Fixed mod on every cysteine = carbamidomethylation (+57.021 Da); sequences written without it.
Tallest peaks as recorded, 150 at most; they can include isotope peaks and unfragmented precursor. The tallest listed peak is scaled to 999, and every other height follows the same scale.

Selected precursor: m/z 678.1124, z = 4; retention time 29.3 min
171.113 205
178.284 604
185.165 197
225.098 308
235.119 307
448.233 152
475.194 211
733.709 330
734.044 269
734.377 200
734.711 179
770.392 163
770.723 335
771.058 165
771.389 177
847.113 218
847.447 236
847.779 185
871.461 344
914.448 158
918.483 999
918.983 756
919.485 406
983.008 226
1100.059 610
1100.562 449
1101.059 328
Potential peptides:
  VALVQPHEPGATTVPARKFFDICR: 0.60
  something else: 0.40
Labelled peaks: b(2) 171.113 | int. PH 235.119 | y(3) 448.233 | y(19)^3+ 733.709 | y(19)^3+ isotope 734.044 | y(19)^3+ 2nd isotope 734.377 | y(19)^3+ 3rd isotope 734.711 | y(22)^3+ 847.113 | y(22)^3+ isotope 847.447 | y(22)^3+ 2nd isotope 847.779 | y(16)^2+ 918.483 | y(16)^2+ isotope 918.983 | y(16)^2+ 2nd isotope 919.485 | y(17)^2+ 983.008 | y(19)^2+ 1100.059 | y(19)^2+ isotope 1100.562 | y(19)^2+ 2nd isotope 1101.059

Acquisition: Taxonomy: Escherichia coli. Conditions of this sample: run type: fraction series; strain: K12; material: affinity pull-down eluate from cell lysate; genotype: SPA-tagged nusG; treatment: anti-FLAG pull-down, bait NusG; extract: sulfo-SDA crosslinked tryptic peptides, peptide size exclusion fraction; fraction: SEC fraction 07. Digestion protease: trypsin. Acquisition instrument: Orbitrap Fusion Lumos.